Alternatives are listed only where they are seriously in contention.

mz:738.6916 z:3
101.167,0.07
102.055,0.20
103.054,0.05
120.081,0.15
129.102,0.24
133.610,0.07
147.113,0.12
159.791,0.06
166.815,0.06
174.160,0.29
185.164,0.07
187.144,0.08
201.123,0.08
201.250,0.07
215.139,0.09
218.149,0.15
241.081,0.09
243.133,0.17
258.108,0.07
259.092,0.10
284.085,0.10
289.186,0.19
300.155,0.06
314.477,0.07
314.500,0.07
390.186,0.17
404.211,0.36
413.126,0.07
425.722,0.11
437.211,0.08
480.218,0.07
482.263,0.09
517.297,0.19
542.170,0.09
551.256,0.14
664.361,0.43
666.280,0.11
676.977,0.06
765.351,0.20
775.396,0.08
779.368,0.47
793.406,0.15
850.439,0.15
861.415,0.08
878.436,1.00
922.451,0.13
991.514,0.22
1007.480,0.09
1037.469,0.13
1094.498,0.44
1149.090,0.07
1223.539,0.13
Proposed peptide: LGEHNIDVLEGGEQ[+0.9840]FIDAEK [70%]
Observed mass: 2213.053 Da
What each peak is:
101.167,0.07 <n/a>
102.055,0.20 <Imm-E>
103.054,0.05 <n/a>
120.081,0.15 <Imm-F>
129.102,0.24 <y1-H2O>
133.610,0.07 <n/a>
147.113,0.12 <y1>
159.791,0.06 <n/a>
166.815,0.06 <n/a>
174.160,0.29 <n/a>
185.164,0.07 <n/a>
187.144,0.08 <n/a>
201.123,0.08 <n/a>
201.250,0.07 <n/a>
215.139,0.09 <n/a>
218.149,0.15 <n/a>
241.081,0.09 <n/a>
243.133,0.17 <n/a>
258.108,0.07 <n/a>
259.092,0.10 <n/a>
284.085,0.10 <n/a>
289.186,0.19 <n/a>
300.155,0.06 <b3>
314.477,0.07 <n/a>
314.500,0.07 <n/a>
390.186,0.17 <b7++>
404.211,0.36 <n/a>
413.126,0.07 <n/a>
425.722,0.11 <n/a>
437.211,0.08 <b4>
480.218,0.07 <internal HNID>
482.263,0.09 <n/a>
517.297,0.19 <n/a>
542.170,0.09 <n/a>
551.256,0.14 <b5>
664.361,0.43 <n/a>
666.280,0.11 <n/a>
676.977,0.06 <n/a>
765.351,0.20 <n/a>
775.396,0.08 <n/a>
779.368,0.47 <b7>
793.406,0.15 <n/a>
850.439,0.15 <a8>
861.415,0.08 <b8-NH3>
878.436,1.00 <b8>
922.451,0.13 <n/a>
991.514,0.22 <b9>
1007.480,0.09 <n/a>
1037.469,0.13 <y9>
1094.498,0.44 <y10>
1149.090,0.07 <n/a>
1223.539,0.13 <y11>

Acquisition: Protein digestion was performed with trypsin.